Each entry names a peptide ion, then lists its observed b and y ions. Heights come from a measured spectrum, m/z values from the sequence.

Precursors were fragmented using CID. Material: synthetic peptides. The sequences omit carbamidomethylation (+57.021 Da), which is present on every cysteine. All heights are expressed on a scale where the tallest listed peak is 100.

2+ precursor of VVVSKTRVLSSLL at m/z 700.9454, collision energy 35
(1301.815 1%) [y_12]
(1269.789 3%) [b_12]
(1202.747 30%) [y_11]
(1156.705 10%) [b_11]
(1103.678 48%) [y_10]
(1069.673 12%) [b_10]
(1016.646 21%) [y_9]
(982.641 93%) [b_9]
(888.551 78%) [y_8]
(869.557 29%) [b_8]
(787.504 21%) [y_7]
(770.488 20%) [b_7]
(651.411 17%) [y_12(2+)]
(635.398 90%) [b_12(2+)]
(631.403 3%) [y_6]
(614.387 8%) [b_6]
(601.877 100%) [y_11(2+)]
(578.856 31%) [b_11(2+)]
(552.343 25%) [y_10(2+)]
(535.340 11%) [b_10(2+)]
(532.334 6%) [y_5]
(513.340 11%) [b_5]
(508.827 8%) [y_9(2+)]
(491.824 7%) [b_9(2+)]
(444.779 1%) [y_8(2+)]
(435.282 3%) [b_8(2+)]
(419.250 10%) [y_4]
(394.255 1%) [y_7(2+)]
(385.245 11%) [b_4]
(332.218 2%) [y_3]
(298.213 12%) [b_3]
(245.186 9%) [y_2]
(199.144 7%) [b_2]

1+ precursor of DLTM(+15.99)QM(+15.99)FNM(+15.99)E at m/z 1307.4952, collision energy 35
(1192.468 9%) [y_9]
(1160.442 100%) [b_9]
(1079.384 96%) [y_8]
(1013.407 35%) [b_8]
(978.337 47%) [y_7]
(899.364 48%) [b_7]
(831.301 34%) [y_6]
(752.295 32%) [b_6]
(703.243 33%) [y_5]
(605.260 4%) [b_5]
(556.207 6%) [y_4]
(477.201 1%) [b_4]
(409.139 2%) [y_3]

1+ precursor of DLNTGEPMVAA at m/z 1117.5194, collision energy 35
(1028.472 96%) [b_10]
(1002.492 10%) [y_10]
(957.435 100%) [b_9]
(889.408 5%) [y_9]
(858.366 11%) [b_8]
(775.365 6%) [y_8]
(727.326 2%) [b_7]
(674.318 2%) [y_7]
(630.273 5%) [b_6]
(617.296 1%) [y_6]
(501.230 1%) [b_5]
(488.254 38%) [y_5]
(444.209 1%) [b_4]

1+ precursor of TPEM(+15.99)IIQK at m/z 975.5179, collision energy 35
(874.470 11%) [y_7]
(829.412 95%) [b_7]
(777.417 49%) [y_6]
(701.354 100%) [b_6]
(648.375 63%) [y_5]
(588.270 85%) [b_5]
(501.340 26%) [y_4]
(475.186 24%) [b_4]
(388.255 22%) [y_3]
(328.150 5%) [b_3]
(275.171 1%) [y_2]

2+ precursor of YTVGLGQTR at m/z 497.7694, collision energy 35
(831.468 5%) [y_8]
(820.420 2%) [b_8]
(730.421 89%) [y_7]
(719.372 4%) [b_7]
(631.352 84%) [y_6]
(591.314 3%) [b_6]
(574.331 19%) [y_5]
(534.292 26%) [b_5]
(461.247 100%) [y_4]
(421.208 8%) [b_4]
(416.238 3%) [y_8(2+)]
(404.225 7%) [y_3]
(365.714 35%) [y_7(2+)]
(364.187 2%) [b_3]
(316.180 1%) [y_6(2+)]
(287.669 1%) [y_5(2+)]
(276.167 7%) [y_2]
(265.118 31%) [b_2]
(231.127 1%) [y_4(2+)]
(175.119 2%) [y_1]

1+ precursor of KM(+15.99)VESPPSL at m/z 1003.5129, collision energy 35
(875.418 9%) [y_8]
(872.418 18%) [b_8]
(785.386 2%) [b_7]
(728.383 5%) [y_7]
(688.333 10%) [b_6]
(629.314 1%) [y_6]
(591.281 51%) [b_5]
(504.249 15%) [b_4]
(500.271 10%) [y_5]
(413.239 100%) [y_4]
(375.206 4%) [b_3]
(316.187 8%) [y_3]

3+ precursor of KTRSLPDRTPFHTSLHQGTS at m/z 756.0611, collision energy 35
(1737.939 1%) [b_15]
(1624.855 1%) [b_14]
(1537.823 1%) [b_13]
(1468.729 1%) [y_13]
(1312.628 1%) [y_12]
(1299.717 1%) [b_11]
(1211.580 2%) [y_11]
(1152.648 1%) [b_10]
(1114.528 4%) [y_10]
(1069.541 1%) [y_19(2+)]
(1055.596 1%) [b_9]
(1030.543 1%) [b_18(2+)]
(1019.017 1%) [y_18(2+)]
(1002.032 5%) [b_17(2+)]
(967.459 3%) [y_9]
(954.548 1%) [b_8]
(940.966 5%) [y_17(2+)]
(938.003 100%) [b_16(2+)]
(897.450 3%) [y_16(2+)]
(869.473 41%) [b_15(2+)]
(840.908 2%) [y_15(2+)]
(830.400 4%) [y_8]
(812.931 3%) [b_14(2+)]
(798.447 18%) [b_7]
(792.382 1%) [y_14(2+)]
(769.415 1%) [b_13(2+)]
(734.868 17%) [y_13(2+)]
(729.353 10%) [y_7]
(718.891 10%) [b_12(2+)]
(683.420 2%) [b_6]
(650.362 6%) [b_11(2+)]
(642.321 3%) [y_6]
(606.294 1%) [y_11(2+)]
(586.367 3%) [b_5]
(529.237 9%) [y_5]
(528.301 2%) [b_9(2+)]
(484.233 1%) [y_9(2+)]
(477.778 2%) [b_8(2+)]
(473.283 1%) [b_4]
(415.704 1%) [y_8(2+)]
(399.727 1%) [b_7(2+)]
(392.178 5%) [y_4]
(386.251 1%) [b_3]
(365.180 1%) [y_7(2+)]
(342.214 1%) [b_6(2+)]
(265.122 1%) [y_5(2+)]
(264.119 1%) [y_3]
(237.145 1%) [b_4(2+)]
(230.150 1%) [b_2]

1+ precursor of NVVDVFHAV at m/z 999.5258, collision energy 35
(885.483 1%) [y_8]
(882.447 100%) [b_8]
(811.410 41%) [b_7]
(786.414 5%) [y_7]
(687.346 7%) [y_6]
(674.351 9%) [b_6]
(572.319 6%) [y_5]
(527.282 4%) [b_5]
(473.251 11%) [y_4]
(428.214 3%) [b_4]
(326.182 7%) [y_3]
(313.187 1%) [b_3]

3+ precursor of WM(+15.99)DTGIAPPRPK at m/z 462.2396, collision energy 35
(936.562 1%) [y_9]
(835.515 1%) [y_8]
(791.339 17%) [b_7]
(778.493 1%) [y_7]
(720.302 48%) [b_6]
(665.409 17%) [y_6]
(619.803 9%) [b_11(2+)]
(607.218 21%) [b_5]
(599.816 34%) [y_11(2+)]
(594.372 100%) [y_5]
(571.277 3%) [b_10(2+)]
(550.197 3%) [b_4]
(526.298 37%) [y_10(2+)]
(497.319 44%) [y_4]
(468.785 4%) [y_9(2+)]
(449.149 3%) [b_3]
(418.261 5%) [y_8(2+)]
(400.267 4%) [y_3]
(389.750 2%) [y_7(2+)]
(334.122 6%) [b_2]
(333.208 39%) [y_6(2+)]
(297.690 97%) [y_5(2+)]
(249.163 2%) [y_4(2+)]
(244.166 2%) [y_2]
(147.113 1%) [y_1]

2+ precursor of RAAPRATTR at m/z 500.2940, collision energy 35
(843.480 12%) [y_8]
(825.469 21%) [b_8]
(772.442 21%) [y_7]
(724.421 1%) [b_7]
(701.405 27%) [y_6]
(623.374 20%) [b_6]
(604.353 6%) [y_5]
(552.336 4%) [b_5]
(448.251 15%) [y_4]
(413.238 16%) [b_8(2+)]
(396.235 10%) [b_4]
(386.725 100%) [y_7(2+)]
(377.214 6%) [y_3]
(351.206 19%) [y_6(2+)]
(312.190 8%) [b_6(2+)]
(299.183 8%) [b_3]
(276.167 3%) [y_2]
(228.146 9%) [b_2]
(175.119 60%) [y_1]

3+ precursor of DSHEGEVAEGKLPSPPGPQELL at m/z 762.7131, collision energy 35
(1332.752 1%) [y_13]
(1275.731 1%) [y_12]
(1252.580 1%) [b_12]
(1147.636 4%) [y_11]
(1139.496 1%) [b_11]
(1086.053 1%) [y_21(2+)]
(1078.019 6%) [b_21(2+)]
(1042.537 1%) [y_20(2+)]
(1034.552 12%) [y_10]
(1021.477 14%) [b_20(2+)]
(1011.401 4%) [b_10]
(974.007 1%) [y_19(2+)]
(956.955 5%) [b_19(2+)]
(954.380 4%) [b_9]
(937.499 2%) [y_9]
(909.486 1%) [y_18(2+)]
(850.467 41%) [y_8]
(825.337 4%) [b_8]
(816.454 1%) [y_16(2+)]
(815.889 3%) [b_16(2+)]
(767.363 1%) [b_15(2+)]
(766.920 1%) [y_15(2+)]
(754.300 4%) [b_7]
(753.414 7%) [y_7]
(731.401 8%) [y_14(2+)]
(718.836 100%) [b_14(2+)]
(675.320 7%) [b_13(2+)]
(666.880 3%) [y_13(2+)]
(656.361 3%) [y_6]
(655.232 2%) [b_6]
(638.369 1%) [y_12(2+)]
(626.794 27%) [b_12(2+)]
(599.340 1%) [y_5]
(570.252 10%) [b_11(2+)]
(526.189 1%) [b_5]
(506.204 1%) [b_10(2+)]
(502.287 1%) [y_4]
(477.694 1%) [b_9(2+)]
(469.168 1%) [b_4]
(374.229 1%) [y_3]
(340.125 1%) [b_3]
(328.120 1%) [b_6(2+)]
(245.186 1%) [y_2]
(235.088 1%) [b_4(2+)]

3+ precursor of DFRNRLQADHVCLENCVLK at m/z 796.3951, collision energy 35
(1698.830 1%) [y_14]
(1457.688 1%) [y_12]
(1386.650 1%) [y_11]
(1352.682 1%) [b_11]
(1271.624 65%) [y_10]
(1253.613 2%) [b_10]
(1136.576 2%) [y_18(2+)]
(1134.565 4%) [y_9]
(1121.036 38%) [b_18(2+)]
(1116.554 10%) [b_9]
(1064.494 34%) [b_17(2+)]
(1035.496 11%) [y_8]
(1014.960 6%) [b_16(2+)]
(1001.528 6%) [b_8]
(934.945 6%) [b_15(2+)]
(930.490 3%) [b_7]
(927.969 3%) [y_15(2+)]
(877.923 14%) [b_14(2+)]
(875.466 5%) [y_7]
(813.402 8%) [b_13(2+)]
(802.432 1%) [b_6]
(762.381 11%) [y_6]
(756.860 8%) [b_12(2+)]
(729.347 4%) [y_12(2+)]
(689.348 7%) [b_5]
(676.845 35%) [b_11(2+)]
(636.315 6%) [y_10(2+)]
(633.339 15%) [y_5]
(627.310 8%) [b_10(2+)]
(558.781 100%) [b_9(2+)]
(533.247 2%) [b_4]
(519.296 4%) [y_4]
(518.252 2%) [y_8(2+)]
(501.267 55%) [b_8(2+)]
(465.749 5%) [b_7(2+)]
(438.236 1%) [y_7(2+)]
(419.204 1%) [b_3]
(401.720 1%) [b_6(2+)]
(359.265 2%) [y_3]
(345.178 2%) [b_5(2+)]
(317.173 1%) [y_5(2+)]
(267.127 1%) [b_4(2+)]
(263.103 1%) [b_2]
(260.197 4%) [y_2]
(260.152 4%) [y_4(2+)]

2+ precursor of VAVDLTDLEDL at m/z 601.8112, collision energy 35
(1103.547 1%) [y_10]
(1071.520 68%) [b_10]
(1032.510 1%) [y_9]
(956.494 100%) [b_9]
(933.441 20%) [y_8]
(827.451 39%) [b_8]
(818.414 10%) [y_7]
(714.367 27%) [b_7]
(705.330 58%) [y_6]
(599.340 1%) [b_6]
(498.292 54%) [b_5]
(489.255 37%) [y_4]
(385.208 9%) [b_4]
(376.171 19%) [y_3]
(270.181 6%) [b_3]
(247.129 36%) [y_2]